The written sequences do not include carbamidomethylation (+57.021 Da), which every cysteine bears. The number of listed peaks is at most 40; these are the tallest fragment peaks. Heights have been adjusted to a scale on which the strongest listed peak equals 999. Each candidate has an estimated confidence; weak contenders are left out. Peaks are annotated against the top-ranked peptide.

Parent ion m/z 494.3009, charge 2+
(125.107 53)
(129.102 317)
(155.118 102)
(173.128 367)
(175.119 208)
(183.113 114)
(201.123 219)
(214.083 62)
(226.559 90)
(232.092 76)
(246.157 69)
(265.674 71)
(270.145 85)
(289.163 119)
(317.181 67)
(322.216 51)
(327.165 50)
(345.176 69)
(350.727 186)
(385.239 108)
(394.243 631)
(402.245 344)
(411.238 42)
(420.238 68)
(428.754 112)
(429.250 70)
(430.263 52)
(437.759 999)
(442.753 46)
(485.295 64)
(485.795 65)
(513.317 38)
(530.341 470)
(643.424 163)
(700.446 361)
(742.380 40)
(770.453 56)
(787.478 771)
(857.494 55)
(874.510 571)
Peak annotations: a2 = 173.128, y1 = 175.119, b2-18 = 183.113, b2 = 201.123, int(SSG-18) = 214.083, int(SSG) = 232.092, y4^2 = 265.674, b3-18 = 270.145, y2 = 289.163, a4 = 317.181, y5^2 = 322.216, b4-18 = 327.165, b4 = 345.176, y6^2 = 350.727, y7-18^2 = 385.239, y7^2 = 394.243, y3 = 402.245, y8-18^2 = 428.754, y8-17^2 = 429.250, y8^2 = 437.759, parent-18^2 = 485.295, parent-18^2 13C = 485.795, y4-17 = 513.317, y4 = 530.341, y5 = 643.424, y6 = 700.446, y7-17 = 770.453, y7 = 787.478, y8 = 874.510
Suggested sequence: LSSGLKINR
Estimated probability: 0.99
Other candidates: n/a
PTMs: none
Formula: C42H78N14O13
Mass error: -0.0 ppm
Intensity explained: 88%
Backbone bonds with an ion: 8 of 8
Order not fixed by the main ion series: none

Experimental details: Sample from Fervidobacterium pennivorans DSM 9078. Experimental condition: strain: DSM 9078; genome: CP003260. Protein cleavage by trypsin. Instrument for these spectra: Orbitrap Exploris 480.